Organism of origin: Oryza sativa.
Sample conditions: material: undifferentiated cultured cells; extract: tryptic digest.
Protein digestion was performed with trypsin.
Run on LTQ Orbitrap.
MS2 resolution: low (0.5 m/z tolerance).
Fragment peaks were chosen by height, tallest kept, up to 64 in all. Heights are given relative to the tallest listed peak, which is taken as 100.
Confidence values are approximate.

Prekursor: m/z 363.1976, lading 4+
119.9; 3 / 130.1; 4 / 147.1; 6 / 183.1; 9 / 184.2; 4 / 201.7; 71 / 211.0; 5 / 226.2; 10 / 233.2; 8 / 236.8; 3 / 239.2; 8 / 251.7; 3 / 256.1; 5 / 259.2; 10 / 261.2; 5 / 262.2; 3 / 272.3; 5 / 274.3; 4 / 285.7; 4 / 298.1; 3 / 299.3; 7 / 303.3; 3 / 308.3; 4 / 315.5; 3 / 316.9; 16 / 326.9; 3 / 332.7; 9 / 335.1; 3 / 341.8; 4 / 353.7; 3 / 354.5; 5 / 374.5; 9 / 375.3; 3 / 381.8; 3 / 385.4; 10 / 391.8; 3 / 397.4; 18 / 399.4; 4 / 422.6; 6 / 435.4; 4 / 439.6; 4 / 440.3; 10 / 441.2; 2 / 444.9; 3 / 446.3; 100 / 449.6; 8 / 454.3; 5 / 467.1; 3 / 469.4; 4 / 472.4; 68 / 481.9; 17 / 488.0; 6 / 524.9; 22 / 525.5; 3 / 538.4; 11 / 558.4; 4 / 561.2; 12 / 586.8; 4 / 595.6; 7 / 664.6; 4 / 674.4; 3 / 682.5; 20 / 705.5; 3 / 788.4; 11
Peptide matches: {"LFNLSKDDDVRK": 0.99}
Mods: none; Chemical formula: C63H104N18O21; Precursor error: -0.7 ppm; Explained intensity: 49%; Cleavages seen: 10 of 11; Source protein: 40S ribosomal protein S6 (Os07g0622100, Q8LH97); Position in protein: 146-157; Species: Oryza sativa
Labelled peaks: 147.1 = y1, 303.3 = y2, 201.7 = y3++, 259.2 = y4++, 316.9 = y5++, 374.5 = y6++, 481.9 = y8++, 538.4 = y9++, 397.4 = y10+++, 446.3 = y11+++, 261.2 = b2, 524.9 = b9++, 385.4 = y3-NH3, 233.2 = a2